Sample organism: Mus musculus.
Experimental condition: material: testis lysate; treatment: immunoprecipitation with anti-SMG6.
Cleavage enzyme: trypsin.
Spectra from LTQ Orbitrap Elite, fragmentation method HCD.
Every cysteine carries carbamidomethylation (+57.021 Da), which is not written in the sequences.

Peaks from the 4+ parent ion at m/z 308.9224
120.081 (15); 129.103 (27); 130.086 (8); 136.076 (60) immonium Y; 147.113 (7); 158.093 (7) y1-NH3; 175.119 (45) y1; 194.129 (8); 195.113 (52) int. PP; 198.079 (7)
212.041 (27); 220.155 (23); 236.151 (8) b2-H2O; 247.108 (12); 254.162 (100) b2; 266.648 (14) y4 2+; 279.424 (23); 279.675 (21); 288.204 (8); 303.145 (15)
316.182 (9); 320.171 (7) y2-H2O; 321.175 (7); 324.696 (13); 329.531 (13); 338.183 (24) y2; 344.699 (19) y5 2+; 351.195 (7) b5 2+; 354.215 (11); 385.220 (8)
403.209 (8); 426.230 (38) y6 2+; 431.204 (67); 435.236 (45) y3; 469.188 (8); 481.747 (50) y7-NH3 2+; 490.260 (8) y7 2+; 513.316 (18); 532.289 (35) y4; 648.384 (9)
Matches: {"RPQYRPPYR": 0.99}
Modifications: none | Chemical formula: C56H85N19O13 | Bond coverage: 7 of 8 | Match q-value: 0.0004 | Order not fixed by the main ion series: R1-P2